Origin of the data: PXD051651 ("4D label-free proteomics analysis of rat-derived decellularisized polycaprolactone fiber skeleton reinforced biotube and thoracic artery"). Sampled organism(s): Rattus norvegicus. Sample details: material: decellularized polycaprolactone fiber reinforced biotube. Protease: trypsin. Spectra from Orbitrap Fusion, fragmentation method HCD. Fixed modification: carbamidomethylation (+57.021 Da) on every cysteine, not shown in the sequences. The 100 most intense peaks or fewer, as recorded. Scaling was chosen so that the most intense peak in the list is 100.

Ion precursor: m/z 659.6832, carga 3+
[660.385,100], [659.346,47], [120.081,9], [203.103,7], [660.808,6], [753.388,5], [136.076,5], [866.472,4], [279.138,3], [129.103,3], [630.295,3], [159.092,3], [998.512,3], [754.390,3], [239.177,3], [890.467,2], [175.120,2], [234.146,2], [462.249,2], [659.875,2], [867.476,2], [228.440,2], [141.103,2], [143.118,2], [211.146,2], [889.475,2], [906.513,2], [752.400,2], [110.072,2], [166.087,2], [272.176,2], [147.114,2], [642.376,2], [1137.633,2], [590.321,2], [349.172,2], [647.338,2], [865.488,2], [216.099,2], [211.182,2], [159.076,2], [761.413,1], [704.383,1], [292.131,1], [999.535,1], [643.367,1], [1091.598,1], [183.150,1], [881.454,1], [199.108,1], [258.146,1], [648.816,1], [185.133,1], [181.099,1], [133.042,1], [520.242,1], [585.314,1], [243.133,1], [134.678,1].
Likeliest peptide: LWNTDPLTGILYQIN[Deamidated]SK (confidence 98%)
Molecular formula: C91H141N21O28
Monoisotopic mass: 1976.0255 Da
Precursor error: +1.2 ppm
Matched intensity: 17%
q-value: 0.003
Precursor neutral mass: 1976.028 Da
Fragment ions: 129.103 (y1-H2O+) | 136.076 (Y immonium) | 147.114 (y1+) | 159.092 (W immonium) | 166.087 (y3-H2O++) | 234.146 (y2+) | 272.176 (a2+) | 349.172 (y3+) | 462.249 (y4+) | 520.242 (int. YQIN[Deamidated]) | 590.321 (y5+) | 630.295 (b5+) | 753.388 (y6+) | 754.390 (y6+ 13C) | 866.472 (y7+) | 867.476 (y7+ 13C) | 998.512 (b9+) | 1137.633 (y10+)